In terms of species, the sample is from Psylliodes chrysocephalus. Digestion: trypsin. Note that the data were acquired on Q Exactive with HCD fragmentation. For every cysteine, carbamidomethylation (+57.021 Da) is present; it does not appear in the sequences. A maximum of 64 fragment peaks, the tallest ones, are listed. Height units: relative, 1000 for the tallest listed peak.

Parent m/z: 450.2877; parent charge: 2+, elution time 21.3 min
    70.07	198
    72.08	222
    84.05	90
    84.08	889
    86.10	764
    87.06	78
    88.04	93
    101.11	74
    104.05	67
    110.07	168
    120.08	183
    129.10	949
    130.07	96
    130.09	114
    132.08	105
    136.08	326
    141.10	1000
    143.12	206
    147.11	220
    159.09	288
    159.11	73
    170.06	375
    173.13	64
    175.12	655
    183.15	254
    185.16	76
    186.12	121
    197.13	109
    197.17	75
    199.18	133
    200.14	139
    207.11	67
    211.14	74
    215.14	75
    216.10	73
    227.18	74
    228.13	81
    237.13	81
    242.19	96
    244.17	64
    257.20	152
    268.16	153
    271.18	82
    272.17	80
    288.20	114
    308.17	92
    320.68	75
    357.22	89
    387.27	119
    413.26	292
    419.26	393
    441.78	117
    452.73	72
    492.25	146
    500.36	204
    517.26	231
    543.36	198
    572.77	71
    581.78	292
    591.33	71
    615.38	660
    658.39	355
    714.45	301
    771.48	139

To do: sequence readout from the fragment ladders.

Charge 2+ and m/z 450.2877 put the neutral mass of the precursor at 898.561 Da.

y series read C-terminus first; origin at water plus a proton (19.018):
y1 175.12: +156.10 = R
y2 288.20: +113.08 = L/I
y3 387.27: +99.07 = V
y? 543.36: +156.09 = a gap that may be R, or G + V (this step gives no order)
y? 658.39: +115.03 = a mass that would fit D
y? 771.48: +113.09 = L/I
Step from the last y ion to MH+: 128.09 = K

The b series is read from the N-terminus and starts from a proton (1.007):
b2 242.19: +241.18 = a gap that may be K + L/I (this step gives no order)
b3 357.22: +115.03 = a mass that would fit D

Together the steps give KL[115.03 Da][156.09 Da]VLR, with each open stretch written as its mass. L stands for leucine or isoleucine, which have the same mass.

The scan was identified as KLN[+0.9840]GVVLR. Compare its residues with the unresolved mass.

115.03 Da is N[+0.9840], whose residues add up to 115.027.
156.09 Da is GV, whose residues add up to 156.090.
The peptide's calculated mass is 898.560 Da.

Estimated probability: 99%
Assignments: y1 175.12; y2 288.20; y3 387.27; y5 543.36; y6 658.39; y7 771.48; b2 242.19; b3 357.22; y2-NH3 271.18; a1 101.11; p-NH3²⁺ 441.78; immonium V 72.08; immonium K-NH3 84.08; immonium L/I 86.10